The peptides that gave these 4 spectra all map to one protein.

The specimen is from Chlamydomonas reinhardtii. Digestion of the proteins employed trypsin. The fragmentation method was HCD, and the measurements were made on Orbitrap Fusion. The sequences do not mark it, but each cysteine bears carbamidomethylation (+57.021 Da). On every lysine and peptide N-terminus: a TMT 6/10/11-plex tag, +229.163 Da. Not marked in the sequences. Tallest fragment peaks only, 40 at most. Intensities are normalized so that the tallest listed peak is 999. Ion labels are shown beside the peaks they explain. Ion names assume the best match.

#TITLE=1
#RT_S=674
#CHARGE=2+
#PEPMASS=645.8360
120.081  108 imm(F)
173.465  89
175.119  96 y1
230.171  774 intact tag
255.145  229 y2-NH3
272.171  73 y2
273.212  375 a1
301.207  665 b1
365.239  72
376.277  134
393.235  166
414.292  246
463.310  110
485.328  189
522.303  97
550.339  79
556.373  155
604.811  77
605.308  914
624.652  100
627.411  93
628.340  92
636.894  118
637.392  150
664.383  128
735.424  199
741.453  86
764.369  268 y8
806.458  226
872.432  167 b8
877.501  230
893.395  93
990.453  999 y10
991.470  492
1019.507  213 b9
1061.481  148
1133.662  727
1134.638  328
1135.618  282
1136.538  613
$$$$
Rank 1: APEGGSSGFPR
Assignment confidence: 99%
Probable co-eluting peptide: ALAAANSSK, 2+, precursor 645.89. Ions: 376.277 (y1), 414.292 (b2), 463.310 (y2), 485.328 (b3), 550.339 (y3), 664.383 (y4), 735.424 (y5), 806.458 (y6)

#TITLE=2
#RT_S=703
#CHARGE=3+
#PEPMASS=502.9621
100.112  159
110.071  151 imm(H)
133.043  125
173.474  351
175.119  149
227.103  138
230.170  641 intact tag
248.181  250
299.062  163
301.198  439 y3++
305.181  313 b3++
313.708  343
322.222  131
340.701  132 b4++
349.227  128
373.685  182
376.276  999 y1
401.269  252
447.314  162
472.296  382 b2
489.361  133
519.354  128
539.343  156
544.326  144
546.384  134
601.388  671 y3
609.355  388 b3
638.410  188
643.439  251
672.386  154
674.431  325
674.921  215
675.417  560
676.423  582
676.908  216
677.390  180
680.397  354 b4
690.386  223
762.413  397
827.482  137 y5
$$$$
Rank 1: LEHAPEPQK
Assignment confidence: 95%

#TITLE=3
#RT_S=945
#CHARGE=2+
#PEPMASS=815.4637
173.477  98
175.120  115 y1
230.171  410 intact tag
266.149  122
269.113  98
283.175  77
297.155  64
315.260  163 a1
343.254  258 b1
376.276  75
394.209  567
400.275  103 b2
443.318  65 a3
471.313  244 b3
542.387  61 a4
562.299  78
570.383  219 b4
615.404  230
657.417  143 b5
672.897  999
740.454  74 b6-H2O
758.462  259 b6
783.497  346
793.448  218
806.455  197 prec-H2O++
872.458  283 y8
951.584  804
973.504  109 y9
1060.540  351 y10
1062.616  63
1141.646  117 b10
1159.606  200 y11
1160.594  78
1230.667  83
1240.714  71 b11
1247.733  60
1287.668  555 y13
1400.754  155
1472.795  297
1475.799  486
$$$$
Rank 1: IGAVSTPTANVSQR
Assignment confidence: 99%

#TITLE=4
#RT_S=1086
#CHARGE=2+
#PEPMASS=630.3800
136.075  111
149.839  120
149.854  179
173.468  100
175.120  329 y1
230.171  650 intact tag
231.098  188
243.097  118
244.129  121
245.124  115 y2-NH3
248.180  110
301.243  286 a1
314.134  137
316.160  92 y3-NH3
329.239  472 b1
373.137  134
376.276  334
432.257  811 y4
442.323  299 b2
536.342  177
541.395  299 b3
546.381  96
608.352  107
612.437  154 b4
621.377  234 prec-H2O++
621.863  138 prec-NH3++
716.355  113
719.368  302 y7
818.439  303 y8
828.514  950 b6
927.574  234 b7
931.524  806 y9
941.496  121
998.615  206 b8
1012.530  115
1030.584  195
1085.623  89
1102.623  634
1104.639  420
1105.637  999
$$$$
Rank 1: VLVATDVASR
Assignment confidence: 99%

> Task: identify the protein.
RNA helicase (CHLRE_03g158750v5, A0A2K3DW82).

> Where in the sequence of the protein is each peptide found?
APEGGSSGFPR (26-36), IGAVSTPTANVSQR (331-344), LEHAPEPQK (345-353), VLVATDVASR (428-437).

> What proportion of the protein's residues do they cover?
The sequence coverage is 44 of 570 residues, equal to 8%.